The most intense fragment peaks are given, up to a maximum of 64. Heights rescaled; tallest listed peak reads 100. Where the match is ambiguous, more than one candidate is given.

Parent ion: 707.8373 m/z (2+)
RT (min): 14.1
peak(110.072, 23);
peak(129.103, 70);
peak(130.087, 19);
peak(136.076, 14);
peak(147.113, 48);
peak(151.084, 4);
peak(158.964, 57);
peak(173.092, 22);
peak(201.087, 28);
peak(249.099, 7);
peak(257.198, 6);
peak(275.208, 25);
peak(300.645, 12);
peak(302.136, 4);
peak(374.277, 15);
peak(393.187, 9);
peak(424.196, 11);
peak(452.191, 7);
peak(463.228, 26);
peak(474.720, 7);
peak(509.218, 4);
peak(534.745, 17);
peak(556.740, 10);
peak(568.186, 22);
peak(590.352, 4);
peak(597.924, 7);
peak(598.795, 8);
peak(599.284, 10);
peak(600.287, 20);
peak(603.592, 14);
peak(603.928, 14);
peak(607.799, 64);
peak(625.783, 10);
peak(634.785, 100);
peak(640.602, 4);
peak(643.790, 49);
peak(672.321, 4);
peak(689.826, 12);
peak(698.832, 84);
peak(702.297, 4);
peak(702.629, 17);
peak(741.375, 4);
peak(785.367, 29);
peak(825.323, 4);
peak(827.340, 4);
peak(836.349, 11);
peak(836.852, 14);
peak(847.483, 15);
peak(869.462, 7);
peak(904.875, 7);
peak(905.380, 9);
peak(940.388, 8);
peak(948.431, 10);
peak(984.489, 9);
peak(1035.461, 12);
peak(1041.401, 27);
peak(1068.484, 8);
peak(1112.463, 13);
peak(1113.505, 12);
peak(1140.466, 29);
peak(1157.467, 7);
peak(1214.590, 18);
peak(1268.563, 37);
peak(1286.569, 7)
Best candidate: AETEDKESEVKK, carrying a sodium ion in place of a proton (+21.982 Da) at an undetermined site 0.90
Peak annotations:
y(1)-H2O	129.103
y(1)-NH3	130.087
y(1)	147.113
a(2)	173.092
b(2)	201.087
y(2)-H2O	257.198
y(2)	275.208
b(3)	302.136
y(3)	374.277
b(5)	568.186
y(5)	590.352
y(10)-H2O²⁺	598.795
y(10)-NH3²⁺	599.284
y(10)²⁺	607.799
b(11)-H2O²⁺	625.783
b(11)²⁺	634.785
y(11)²⁺	672.321
parent-H2O²⁺	698.832
b(7)	825.323
y(7)	847.483
b(9)	1041.401
b(10)	1140.466
y(10)	1214.590
b(11)	1268.563

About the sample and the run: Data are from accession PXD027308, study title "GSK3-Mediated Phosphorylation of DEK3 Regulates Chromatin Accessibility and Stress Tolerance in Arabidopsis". The sample was sourced from Arabidopsis thaliana. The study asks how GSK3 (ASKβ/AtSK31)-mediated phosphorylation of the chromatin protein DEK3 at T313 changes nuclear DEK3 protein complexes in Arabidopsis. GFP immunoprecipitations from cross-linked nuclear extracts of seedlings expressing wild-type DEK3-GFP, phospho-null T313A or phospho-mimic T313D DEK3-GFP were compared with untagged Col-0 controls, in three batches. The sample: material: seedling nuclei; time: 10 days old; treatment: GFP immunoprecipitation; extract: anti-GFP pull-down of cross-linked nuclear extract. The protease used was trypsin. Instrument: Q Exactive, HCD.